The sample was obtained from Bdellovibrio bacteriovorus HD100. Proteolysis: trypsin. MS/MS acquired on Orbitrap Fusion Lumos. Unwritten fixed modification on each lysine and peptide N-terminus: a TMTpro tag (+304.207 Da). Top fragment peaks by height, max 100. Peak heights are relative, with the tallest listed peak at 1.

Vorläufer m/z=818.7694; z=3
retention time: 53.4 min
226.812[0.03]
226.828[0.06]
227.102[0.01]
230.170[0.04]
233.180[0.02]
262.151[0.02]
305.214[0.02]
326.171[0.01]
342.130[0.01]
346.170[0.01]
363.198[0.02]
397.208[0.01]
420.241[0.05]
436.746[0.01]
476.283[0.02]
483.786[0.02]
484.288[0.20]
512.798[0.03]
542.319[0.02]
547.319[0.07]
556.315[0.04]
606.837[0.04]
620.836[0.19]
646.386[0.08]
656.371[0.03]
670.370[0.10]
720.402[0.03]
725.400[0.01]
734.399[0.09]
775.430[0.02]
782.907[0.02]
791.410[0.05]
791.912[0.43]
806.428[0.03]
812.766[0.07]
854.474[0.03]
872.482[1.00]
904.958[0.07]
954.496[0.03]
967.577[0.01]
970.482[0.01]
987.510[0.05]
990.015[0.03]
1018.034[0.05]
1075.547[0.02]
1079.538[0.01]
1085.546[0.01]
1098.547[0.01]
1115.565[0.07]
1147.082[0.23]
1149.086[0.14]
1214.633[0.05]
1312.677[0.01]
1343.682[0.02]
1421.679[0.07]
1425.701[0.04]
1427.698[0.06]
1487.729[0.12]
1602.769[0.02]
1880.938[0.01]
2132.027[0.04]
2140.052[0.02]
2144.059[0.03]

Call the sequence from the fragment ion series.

The 3+ precursor ion, m/z 818.7694, has neutral mass 2453.286 Da.

Stepping through the y ions from the C-terminus, beginning from water plus a proton (19.018):
y2 262.151: +243.133 = a gap that may be R + S (this step gives no order)
y3 363.198: +101.047 = T
y4 476.283: +113.085 = L/I
y5 547.319: +71.036 = A
y6 646.386: +99.067 = V
y7 775.430: +129.044 = E
y8 872.482: +97.052 = P
y9 987.510: +115.028 = D
y10 1115.565: +128.055 = Q
y11 1214.633: +99.068 = V
y12 1343.682: +129.049 = E
y14 1487.729: +144.047 = a gap that may be G + S (this step gives no order)
y15 1602.769: +115.040 = D
Mass difference, last y ion to MH+: 851.52 = a gap that may be D + K(+304.21), after taking off the terminal +304.21 (this step gives no order)

b ladder, starting at 1.007 for a proton, read from the N-terminus:
b1 420.241: +419.234 = D with the terminal +304.21
b3 967.577: +547.336 = a gap that may be D + K(+304.21) (this step gives no order)

Joining the ladders at b 420.241 and y 1602.769: 432.29 = K(+304.21)

Combined: DKD[144.047]EVQDPEVALT[243.133]. These steps give only the mass of each gap. I and L are not distinguished.

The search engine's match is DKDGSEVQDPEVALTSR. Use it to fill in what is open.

144.047: GS, 144.053 by calculation
243.133: SR, 243.133 by calculation
Its calculated mass is 2453.289 Da, and the precursor gives 2453.286.

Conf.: 0.99
Peaks accounted for: {"227.102": "int(PE)", "262.151": "y2", "305.214": "tag ion", "326.171": "int(PEV)", "342.130": "int(DPE)", "346.170": "y3-NH3", "363.198": "y3", "397.208": "int(PEVA)", "420.241": "b1", "436.746": "y8^2+", "476.283": "y4", "484.288": "b3^2+", "512.798": "b4^2+", "547.319": "y5", "556.315": "b5^2+", "620.836": "b6^2+", "646.386": "y6", "670.370": "b7^2+", "725.400": "b8-H2O^2+", "734.399": "b8^2+", "775.430": "y7", "782.907": "b9-H2O^2+", "791.912": "b9^2+", "812.766": "precursor-H2O^3+", "854.474": "y8-H2O", "872.482": "y8", "904.958": "b11^2+", "954.496": "b12^2+", "967.577": "b3", "970.482": "y9-NH3", "987.510": "y9", "990.015": "b13^2+", "1018.034": "y16^2+", "1098.547": "y10-NH3", "1115.565": "y10", "1214.633": "y11", "1343.682": "y12", "1487.729": "y14", "1602.769": "y15"}